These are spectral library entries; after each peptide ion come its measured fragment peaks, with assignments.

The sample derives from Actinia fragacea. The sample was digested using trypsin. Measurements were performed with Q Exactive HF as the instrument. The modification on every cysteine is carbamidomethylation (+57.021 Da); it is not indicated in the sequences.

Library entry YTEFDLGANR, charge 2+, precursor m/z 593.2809
- 101.071 | 6
- 102.055 | 14 <E immonium>
- 104.053 | 9
- 110.071 | 12
- 120.081 | 67 <F immonium>
- 129.102 | 23
- 130.065 | 8
- 130.086 | 6
- 136.075 | 97 <Y immonium>
- 147.112 | 16
- 159.091 | 6
- 169.096 | 9
- 173.128 | 7
- 175.118 | 24 <y1>
- 177.101 | 36
- 187.143 | 10
- 192.101 | 30
- 193.096 | 63
- 197.128 | 8
- 200.138 | 10
- 203.102 | 9
- 205.096 | 11
- 210.345 | 12
- 215.138 | 11
- 221.091 | 28
- 226.154 | 6
- 230.080 | 7
- 231.097 | 8
- 235.106 | 8
- 237.122 | 31 <a2>
- 244.165 | 30
- 247.107 | 24 <b2-H2O>
- 248.159 | 6
- 254.148 | 6
- 265.117 | 11 <b2>
- 270.123 | 8
- 270.143 | 14
- 278.112 | 29
- 327.144 | 7
- 371.170 | 9
- 376.148 | 8 <b3-H2O>
- 417.219 | 30 <y4>
- 473.747 | 7
- 517.308 | 18
- 530.302 | 39 <y5>
- 573.305 | 10
- 574.306 | 14
- 583.789 | 7
- 645.320 | 23
- 646.375 | 10
- 702.385 | 23
- 703.390 | 29
- 721.366 | 7
- 759.407 | 65
- 760.410 | 100
- 792.396 | 30 <y7>
- 831.382 | 14
- 903.425 | 6 <y8-H2O>
- 907.478 | 16
- 921.438 | 38 <y8>
- 958.415 | 8
- 963.495 | 12
- 964.499 | 46
- 1022.485 | 16 <y9>
Reliability: confident, 99%